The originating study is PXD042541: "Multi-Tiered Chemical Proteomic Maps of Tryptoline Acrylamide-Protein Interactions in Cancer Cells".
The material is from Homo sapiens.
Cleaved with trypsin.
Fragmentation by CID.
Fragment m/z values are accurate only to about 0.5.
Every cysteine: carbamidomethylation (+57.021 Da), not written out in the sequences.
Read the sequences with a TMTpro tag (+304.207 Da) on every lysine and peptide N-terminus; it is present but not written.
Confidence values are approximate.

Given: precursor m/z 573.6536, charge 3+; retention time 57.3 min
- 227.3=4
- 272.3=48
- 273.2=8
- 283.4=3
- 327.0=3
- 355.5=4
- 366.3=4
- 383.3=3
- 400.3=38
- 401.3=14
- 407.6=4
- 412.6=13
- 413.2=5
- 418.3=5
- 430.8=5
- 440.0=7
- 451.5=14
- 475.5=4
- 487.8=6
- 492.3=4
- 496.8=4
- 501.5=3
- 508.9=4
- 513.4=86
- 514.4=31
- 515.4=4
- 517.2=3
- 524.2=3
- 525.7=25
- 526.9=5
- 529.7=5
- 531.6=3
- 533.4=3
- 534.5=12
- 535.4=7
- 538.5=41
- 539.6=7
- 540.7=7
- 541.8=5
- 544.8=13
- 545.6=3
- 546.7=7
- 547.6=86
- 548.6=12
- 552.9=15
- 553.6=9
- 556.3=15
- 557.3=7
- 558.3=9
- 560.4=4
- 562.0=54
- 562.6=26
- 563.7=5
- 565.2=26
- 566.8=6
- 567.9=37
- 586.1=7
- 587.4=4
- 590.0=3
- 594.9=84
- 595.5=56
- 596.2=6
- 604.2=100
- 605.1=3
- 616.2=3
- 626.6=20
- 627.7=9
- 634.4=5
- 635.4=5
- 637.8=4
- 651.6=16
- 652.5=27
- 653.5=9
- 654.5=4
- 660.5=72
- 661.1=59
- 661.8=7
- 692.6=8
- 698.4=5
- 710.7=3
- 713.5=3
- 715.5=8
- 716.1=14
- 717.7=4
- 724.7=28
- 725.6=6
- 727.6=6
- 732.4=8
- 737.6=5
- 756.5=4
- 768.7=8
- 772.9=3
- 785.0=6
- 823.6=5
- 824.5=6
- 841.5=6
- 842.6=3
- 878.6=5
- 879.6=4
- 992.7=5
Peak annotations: {"272.3": "y2", "400.3": "y3", "513.4": "y4", "626.6": "y5", "727.6": "y6", "841.5": "y7", "534.5": "y9 2+", "418.3": "b1", "652.5": "b3", "878.6": "b5", "547.6": "b7 2+", "604.2": "b8 2+", "660.5": "b9 2+", "724.7": "b10 2+", "538.5": "b7-H2O 2+", "594.9": "b8-H2O 2+", "651.6": "y11 2+ or b9-H2O 2+", "567.9": "parent-H2O 3+", "401.3": "y3 M+1", "514.4": "y4 M+1", "627.7": "y5 M+1", "653.5": "b3 M+1", "842.6": "y7 M+1"}
Ranking:
  LM(+15.99)SPENTLLQPR, near certain
Mods: oxidation on M2
Molecular formula: C68[13C]7H128N18[15N]2O23S
Precursor mass error: +1.9 ppm
Cleavages seen: 8 of 11
Protein: DEP domain-containing mTOR-interacting protein (DEPTOR, Q8TB45)
Position in protein: 143-154
Stretches of unproven order: M2-S3, P4-E5, P11-R12